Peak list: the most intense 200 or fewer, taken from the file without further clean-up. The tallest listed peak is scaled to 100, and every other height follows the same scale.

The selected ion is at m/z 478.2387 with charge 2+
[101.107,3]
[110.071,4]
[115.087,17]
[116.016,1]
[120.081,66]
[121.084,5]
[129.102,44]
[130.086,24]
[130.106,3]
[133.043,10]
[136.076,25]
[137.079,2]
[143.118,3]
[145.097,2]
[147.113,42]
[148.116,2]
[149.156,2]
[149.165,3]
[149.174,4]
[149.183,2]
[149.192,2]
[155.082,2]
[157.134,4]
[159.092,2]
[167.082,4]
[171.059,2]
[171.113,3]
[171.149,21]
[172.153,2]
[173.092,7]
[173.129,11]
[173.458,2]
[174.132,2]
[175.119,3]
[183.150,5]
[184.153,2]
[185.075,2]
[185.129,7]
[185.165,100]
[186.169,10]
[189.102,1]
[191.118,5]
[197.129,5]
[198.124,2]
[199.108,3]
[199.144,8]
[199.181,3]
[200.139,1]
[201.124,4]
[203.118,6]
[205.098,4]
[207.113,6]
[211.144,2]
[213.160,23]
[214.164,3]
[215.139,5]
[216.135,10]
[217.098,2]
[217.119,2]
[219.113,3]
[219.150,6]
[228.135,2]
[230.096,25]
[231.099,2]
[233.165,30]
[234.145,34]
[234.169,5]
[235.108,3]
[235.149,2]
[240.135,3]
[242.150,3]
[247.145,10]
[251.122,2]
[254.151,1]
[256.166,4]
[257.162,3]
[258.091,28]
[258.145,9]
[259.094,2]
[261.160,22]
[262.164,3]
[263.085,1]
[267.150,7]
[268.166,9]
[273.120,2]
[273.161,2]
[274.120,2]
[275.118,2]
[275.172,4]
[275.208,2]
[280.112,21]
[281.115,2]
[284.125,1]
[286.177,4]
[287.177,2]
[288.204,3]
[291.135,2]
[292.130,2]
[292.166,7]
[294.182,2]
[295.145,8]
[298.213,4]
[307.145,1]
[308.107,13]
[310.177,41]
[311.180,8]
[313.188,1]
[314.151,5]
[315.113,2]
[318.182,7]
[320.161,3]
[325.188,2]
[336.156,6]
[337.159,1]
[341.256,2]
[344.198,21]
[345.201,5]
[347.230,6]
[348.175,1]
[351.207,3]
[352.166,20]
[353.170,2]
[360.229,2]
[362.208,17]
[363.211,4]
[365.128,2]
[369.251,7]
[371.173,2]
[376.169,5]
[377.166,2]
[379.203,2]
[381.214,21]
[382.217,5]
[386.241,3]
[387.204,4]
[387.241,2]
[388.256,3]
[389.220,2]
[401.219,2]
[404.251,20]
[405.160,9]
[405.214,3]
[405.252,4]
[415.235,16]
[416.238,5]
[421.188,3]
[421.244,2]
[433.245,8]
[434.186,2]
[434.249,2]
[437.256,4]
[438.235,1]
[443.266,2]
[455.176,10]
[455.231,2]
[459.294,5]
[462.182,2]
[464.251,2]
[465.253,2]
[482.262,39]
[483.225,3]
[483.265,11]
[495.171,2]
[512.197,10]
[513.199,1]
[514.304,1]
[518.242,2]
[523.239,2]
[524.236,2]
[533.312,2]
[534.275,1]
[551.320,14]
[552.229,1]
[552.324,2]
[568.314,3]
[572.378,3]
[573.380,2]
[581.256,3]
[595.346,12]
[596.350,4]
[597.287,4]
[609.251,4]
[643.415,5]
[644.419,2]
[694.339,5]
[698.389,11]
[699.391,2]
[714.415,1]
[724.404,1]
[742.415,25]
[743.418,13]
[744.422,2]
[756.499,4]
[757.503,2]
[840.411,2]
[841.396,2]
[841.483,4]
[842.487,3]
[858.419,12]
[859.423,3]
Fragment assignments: imm(F) 120.081; y1-H2O 129.102; y1 147.113; y2 234.145; b2 258.091; a2 230.096; y1-NH3 130.086; y4 404.251; internal FFG 352.166; y5 551.320; y7 858.419; y6 698.389; imm(C(cam)) 133.043; y2-H2O 216.135; internal C(+57.02)FFG 512.197; internal C(+57.02)FF 455.176; b3 405.160; internal GLS 258.145; internal FGL 318.182; y3 347.230; imm(F) M+1 121.084; y4 M+1 405.252; b5 609.251; y7 M+1 859.423; internal GLS-H2O 240.135; internal FGLS 405.214; a5 581.256; y4-H2O 386.241; y1-H2O M+1 130.106; imm(K) 101.107; internal FFG M+1 353.170; y5-H2O 533.312; b2 M+1 259.094; y5 M+1 552.324; a2 M+1 231.099; y1 M+1 148.116; a4 524.236; y6 M+1 699.391; internal FFGL 465.253; a3 377.166; y7-H2O 840.411; y2 M+1 235.149; y2-NH3 217.119; y7-NH3 841.396; internal C(+57.02)FFG M+1 513.199; b4 552.229
Shortlist:
1) PC(+57.02)FFGLSK, 99%
Elemental formula: C45H66N10O11S
Precursor error: -0.5 ppm
Explained intensity: 34%
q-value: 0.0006
Neutral mass: 954.463 Da
Order taken from the database: none

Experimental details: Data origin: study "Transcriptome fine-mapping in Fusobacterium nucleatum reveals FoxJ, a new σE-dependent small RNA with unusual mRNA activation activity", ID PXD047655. The sample comes from Fusobacterium nucleatum subsp. nucleatum ATCC 23726. The sample: strain: ATCC 23726; material: cells; genome: NZ_CP028109.1. Proteins were subjected to digestion with trypsin. Note that the data were acquired on Orbitrap Fusion with HCD fragmentation.